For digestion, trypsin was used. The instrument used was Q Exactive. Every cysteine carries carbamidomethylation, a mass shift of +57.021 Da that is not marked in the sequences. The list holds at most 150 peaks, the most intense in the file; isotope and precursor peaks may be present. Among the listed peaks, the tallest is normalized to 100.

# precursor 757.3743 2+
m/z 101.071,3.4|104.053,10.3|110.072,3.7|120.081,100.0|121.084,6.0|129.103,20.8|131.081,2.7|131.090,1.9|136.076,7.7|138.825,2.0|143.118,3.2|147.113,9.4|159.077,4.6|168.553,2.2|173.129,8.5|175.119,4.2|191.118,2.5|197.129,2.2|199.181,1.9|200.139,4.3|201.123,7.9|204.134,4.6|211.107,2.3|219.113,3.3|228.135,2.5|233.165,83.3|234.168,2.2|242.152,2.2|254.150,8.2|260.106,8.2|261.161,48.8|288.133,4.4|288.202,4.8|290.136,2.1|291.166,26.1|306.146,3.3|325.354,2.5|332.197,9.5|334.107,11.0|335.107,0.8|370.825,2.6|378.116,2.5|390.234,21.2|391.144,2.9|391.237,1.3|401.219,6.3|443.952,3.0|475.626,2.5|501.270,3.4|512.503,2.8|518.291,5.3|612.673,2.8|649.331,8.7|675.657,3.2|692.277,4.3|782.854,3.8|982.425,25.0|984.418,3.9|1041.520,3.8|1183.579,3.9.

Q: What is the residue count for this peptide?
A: It contains 14 residues.

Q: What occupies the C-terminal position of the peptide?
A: Residue: lysine (K).

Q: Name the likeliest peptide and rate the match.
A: LFASISDMMQVSGK - 0.99

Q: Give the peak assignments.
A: 101.071 is Imm-Q | 104.053 is Imm-M | 120.081 is Imm-F | 121.084 is Imm-F isotope | 129.103 is y1-H2O | 131.081 is internal AS-CO | 147.113 is y1 | 159.077 is internal AS | 173.129 is internal SI-CO | 191.118 is internal FA-CO | 200.139 is internal QV-CO | 201.123 is internal SI | 204.134 is y2 | 219.113 is internal FA | 228.135 is internal QV | 233.165 is a2 | 234.168 is a2 isotope | 260.106 is internal MQ | 261.161 is b2 | 288.133 is internal FAS-H2O | 291.166 is y3 | 306.146 is internal FAS | 332.197 is b3 | 334.107 is internal SDM | 335.107 is internal SDM isotope | 378.116 is internal DMM | 390.234 is y4 | 391.144 is internal MMQ | 391.237 is y4 isotope | 401.219 is b4-H2O | 501.270 is y5-NH3 | 518.291 is y5 | 649.331 is y6 | 982.425 is y9

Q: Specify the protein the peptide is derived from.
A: Uncharacterized protein (TPHV1_30062, A0A0B7GX59, Treponema phagedenis), residues 186 to 199 (not unique: other genes encoding it, 1).